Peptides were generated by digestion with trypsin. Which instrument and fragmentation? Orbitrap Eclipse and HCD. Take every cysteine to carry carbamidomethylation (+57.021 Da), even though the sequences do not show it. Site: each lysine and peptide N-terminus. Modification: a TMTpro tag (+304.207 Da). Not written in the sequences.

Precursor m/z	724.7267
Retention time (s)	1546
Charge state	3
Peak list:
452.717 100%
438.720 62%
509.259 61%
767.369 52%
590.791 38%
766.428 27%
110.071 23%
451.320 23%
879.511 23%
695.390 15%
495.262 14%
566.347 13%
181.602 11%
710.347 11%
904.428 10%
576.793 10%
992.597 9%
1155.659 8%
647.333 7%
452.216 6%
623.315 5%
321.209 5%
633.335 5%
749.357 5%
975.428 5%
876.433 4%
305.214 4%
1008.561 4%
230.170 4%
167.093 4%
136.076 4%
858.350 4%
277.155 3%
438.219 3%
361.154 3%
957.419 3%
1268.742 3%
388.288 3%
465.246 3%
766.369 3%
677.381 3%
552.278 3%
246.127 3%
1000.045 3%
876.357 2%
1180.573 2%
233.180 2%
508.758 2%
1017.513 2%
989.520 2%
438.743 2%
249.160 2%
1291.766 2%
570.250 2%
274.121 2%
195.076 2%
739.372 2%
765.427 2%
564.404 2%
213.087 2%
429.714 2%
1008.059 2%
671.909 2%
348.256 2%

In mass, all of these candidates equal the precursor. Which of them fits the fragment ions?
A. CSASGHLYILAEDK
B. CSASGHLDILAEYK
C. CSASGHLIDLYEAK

A
b and y ions matched in the spectrum: 20 for A, 12 for B and 12 for C.

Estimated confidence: high, 99%
Identified fragments: b6++ at 452.717, b7++ at 509.259, b5+ at 767.369, b8++ at 590.791, y4+ at 766.428, immonium H at 110.071, y1+ at 451.320, y5+ at 879.511, y3+ at 695.390, y2+ at 566.347, b4+ at 710.347, b6+ at 904.428, y6+ at 992.597, y7+ at 1155.659, b9++ at 647.333, b3+ at 623.315, b5-H2O+ at 749.357, a6+ at 876.433, cleaved tag at 305.214, immonium Y at 136.076, internal-LY at 277.155, y8+ at 1268.742, b1+ at 465.246, y3-H2O+ at 677.381, b2+ at 552.278, b8+ at 1180.573, b7+ at 1017.513, a7+ at 989.520, internal-LY-CO at 249.160, a5+ at 739.372